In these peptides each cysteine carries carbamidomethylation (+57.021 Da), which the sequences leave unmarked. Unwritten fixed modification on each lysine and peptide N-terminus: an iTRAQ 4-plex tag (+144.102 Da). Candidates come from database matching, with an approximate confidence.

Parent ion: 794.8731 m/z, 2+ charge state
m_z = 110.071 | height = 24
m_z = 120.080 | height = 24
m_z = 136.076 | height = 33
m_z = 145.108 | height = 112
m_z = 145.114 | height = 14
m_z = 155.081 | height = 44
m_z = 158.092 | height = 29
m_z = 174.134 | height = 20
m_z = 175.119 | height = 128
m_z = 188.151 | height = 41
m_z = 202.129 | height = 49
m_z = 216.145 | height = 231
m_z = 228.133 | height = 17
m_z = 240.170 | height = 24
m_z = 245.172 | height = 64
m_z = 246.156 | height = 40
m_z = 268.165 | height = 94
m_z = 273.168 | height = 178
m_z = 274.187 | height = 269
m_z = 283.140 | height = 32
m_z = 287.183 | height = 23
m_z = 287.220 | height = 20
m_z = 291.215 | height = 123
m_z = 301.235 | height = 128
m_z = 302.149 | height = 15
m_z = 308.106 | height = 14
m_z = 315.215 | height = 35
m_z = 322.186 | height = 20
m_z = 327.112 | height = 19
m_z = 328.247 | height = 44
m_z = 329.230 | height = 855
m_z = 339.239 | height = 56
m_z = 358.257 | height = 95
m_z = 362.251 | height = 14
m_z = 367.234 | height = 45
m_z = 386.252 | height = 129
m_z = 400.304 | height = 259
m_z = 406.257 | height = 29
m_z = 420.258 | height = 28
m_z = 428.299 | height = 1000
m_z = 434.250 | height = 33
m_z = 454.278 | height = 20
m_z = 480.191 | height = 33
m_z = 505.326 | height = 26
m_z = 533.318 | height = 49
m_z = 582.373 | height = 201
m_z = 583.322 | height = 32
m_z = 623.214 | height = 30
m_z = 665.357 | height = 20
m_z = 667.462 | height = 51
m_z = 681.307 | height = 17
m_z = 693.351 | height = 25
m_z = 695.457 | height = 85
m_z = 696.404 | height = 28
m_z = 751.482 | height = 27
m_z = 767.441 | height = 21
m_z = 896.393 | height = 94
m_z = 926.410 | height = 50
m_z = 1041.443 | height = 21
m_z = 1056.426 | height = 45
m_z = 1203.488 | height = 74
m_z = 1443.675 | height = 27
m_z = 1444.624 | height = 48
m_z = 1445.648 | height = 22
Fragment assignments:
ion	m/z
Imm-F	120.080
Imm-Y	136.076
cleaved tag	145.108
y1-NH3	158.092
a1	174.134
y1	175.119
b1	202.129
a2	245.172
b2	273.168
y2	274.187
a3	358.257
b3	386.252
a4	505.326
b4	533.318
int. PSCYD	623.214
a5	665.357
b5	693.351
y7	896.393
y8	1056.426
y9	1203.488
Likeliest peptide: GAIFCPSCYDVR
Posterior probability: 99%
Calculated mass: 1587.7296 Da
From protein: PDZ and LIM domain protein 7 (Pdlim7, Q3TJD7)
Position in protein: 325-336
Protein's organism: Mus musculus
Precursor neutral mass: 1587.732 Da

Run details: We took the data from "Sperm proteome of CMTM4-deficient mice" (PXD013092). The sample was prepared from Mus musculus. Cmtm4 knockout mice made by CRISPR-Cas9 show male infertility. Sperm proteins from pooled knockout and wild-type mice were compared by iTRAQ-labelled quantitative proteomics. Recorded for this sample: material: sperm; itraq mix: Cmtm4 knockout and wild type. Proteins were subjected to digestion with trypsin. Measured on Q Exactive.